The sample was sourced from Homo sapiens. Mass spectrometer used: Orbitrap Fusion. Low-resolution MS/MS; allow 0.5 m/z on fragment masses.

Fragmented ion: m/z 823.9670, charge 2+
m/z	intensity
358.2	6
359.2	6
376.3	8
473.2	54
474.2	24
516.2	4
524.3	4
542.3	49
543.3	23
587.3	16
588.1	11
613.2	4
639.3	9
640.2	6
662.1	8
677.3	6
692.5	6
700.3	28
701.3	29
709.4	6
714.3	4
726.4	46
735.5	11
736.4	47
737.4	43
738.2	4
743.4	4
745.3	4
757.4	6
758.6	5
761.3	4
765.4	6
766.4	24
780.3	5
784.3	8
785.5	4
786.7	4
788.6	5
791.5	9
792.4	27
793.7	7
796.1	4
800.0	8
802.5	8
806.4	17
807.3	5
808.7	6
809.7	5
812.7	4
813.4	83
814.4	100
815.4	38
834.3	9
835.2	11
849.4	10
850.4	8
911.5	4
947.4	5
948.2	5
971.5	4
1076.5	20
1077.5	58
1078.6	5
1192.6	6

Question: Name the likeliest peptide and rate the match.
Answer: [TMT6plex]-QTGAILPPS[Phospho]PK[TMT6plex] - confident, 99%

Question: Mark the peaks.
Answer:
y1 +K[TMT6plex] 376.3
y2 +P 473.2
y3 +S[Phospho] 640.2
y5 +PP 834.3
y6 +L 947.4
b3 +[TMT6plex]-QTG 516.2
b4 +A 587.3
b5 +I 700.3
b6 +L 813.4
y3-H3PO4 542.3
y4-H3PO4 639.3
y5-H3PO4 736.4
y6-H3PO4 849.4
b9-H3PO4 1076.5
y3-H3PO4 13C 543.3

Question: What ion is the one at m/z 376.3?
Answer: The annotation at m/z 376.3 is y1, which stands for the last residue (K), charge 1+.

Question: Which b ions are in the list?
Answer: b3, b4, b5 and b6.

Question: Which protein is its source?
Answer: Lipoamide acyltransferase component of branched-chain alpha-keto acid dehydrogenase complex, mitochondrial (DBT, P11182), residues 212 to 222.